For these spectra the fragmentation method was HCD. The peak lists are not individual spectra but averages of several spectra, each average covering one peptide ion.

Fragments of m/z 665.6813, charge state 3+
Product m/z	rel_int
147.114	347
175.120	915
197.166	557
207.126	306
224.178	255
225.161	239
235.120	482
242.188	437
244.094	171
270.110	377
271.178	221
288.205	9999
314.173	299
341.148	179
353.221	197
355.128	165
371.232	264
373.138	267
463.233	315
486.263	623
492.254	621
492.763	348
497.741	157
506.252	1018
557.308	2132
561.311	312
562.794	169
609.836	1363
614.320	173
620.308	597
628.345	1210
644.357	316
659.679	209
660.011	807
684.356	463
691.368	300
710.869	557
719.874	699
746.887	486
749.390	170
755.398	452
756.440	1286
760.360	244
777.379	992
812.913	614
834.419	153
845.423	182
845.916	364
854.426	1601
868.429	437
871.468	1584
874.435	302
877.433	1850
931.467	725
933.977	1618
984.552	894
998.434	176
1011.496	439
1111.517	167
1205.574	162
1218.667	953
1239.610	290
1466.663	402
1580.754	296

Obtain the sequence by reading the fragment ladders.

For the precursor at m/z 665.6813 in charge state 3+, the neutral mass is 1994.022 Da.

Reading from the C-terminal end, the y series starts at water plus a proton (19.018):
y1 175.120: +156.102 = R
y2 288.205: +113.085 = L/I
y 557.308: +269.103 = a gap, not read here
y 628.345: +71.037 = A
y 756.440: +128.095 = K
y 871.468: +115.028 = D
y 984.552: +113.084 = L/I
y 1218.667: +234.115 = a gap that fits A + Y, or F + S, or H + P (order open)
Remainder from the last y ion to MH+: 776.36 = a gap, not read here

The b-ion series, read from the N-terminus, with a start of 1.007 (one proton):
b2 242.188: +241.181 = a gap that fits K + L/I (order open)
b3 371.232: +129.044 = E
b4 486.263: +115.031 = D
b5 614.320: +128.057 = Q
b6 777.379: +163.059 = Y
b7 874.435: +97.056 = P
b8 1011.496: +137.061 = H
b10 1239.610: +228.114 = a gap that fits D + L/I, or E + V (order open)

The steps fix {241.181}EDQYPHLDKA{269.103}LR, where a mass stands for residues that they leave open. I and L are not distinguished.

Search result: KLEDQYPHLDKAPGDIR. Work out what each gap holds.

KL accounts for the 241.181 gap (calc. 241.179).
PGD accounts for the 269.103 gap (calc. 269.101).
Peptide mass: 1994.022 Da (calculated).

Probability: 99%
Fragment assignments: y2 (288.21), y5 (557.31), y15^2+ (877.43), y16^2+ (933.98), b15^2+ (854.43), y8 (871.47), y11^2+ (609.84), y7 (756.44), y6 (628.35), b8^2+ (506.25), b6 (777.38), y11 (1218.67), y1 (175.12), y9 (984.55), prec-17^3+ (660.01), b12^2+ (719.87), b4 (486.26), y14^2+ (812.91), b10^2+ (620.31), b12-18^2+ (710.87), y13-17^2+ (746.89), b4-17^2+ (235.12), b11^2+ (684.36), y13^2+ (755.40), b8 (1011.50), b2 (242.19), y15-18^2+ (868.43), int(PGD) (270.11), b15-17^2+ (845.92), int(PHLD) (463.23), y10^2+ (561.31), b7 (874.44), y12^2+ (691.37), b10 (1239.61), int(EDQ) (373.14), b3 (371.23), b2-18 (224.18), b6-17 (760.36), b2-17 (225.16), y2-17 (271.18), prec-18^3+ (659.68), b3-18 (353.22), b15-18^2+ (845.42), int(APGD) (341.15), b5 (614.32), int(DQ) (244.09), a6 (749.39), b9^2+ (562.79), int(EDQ-18) (355.13), b8-17^2+ (497.74)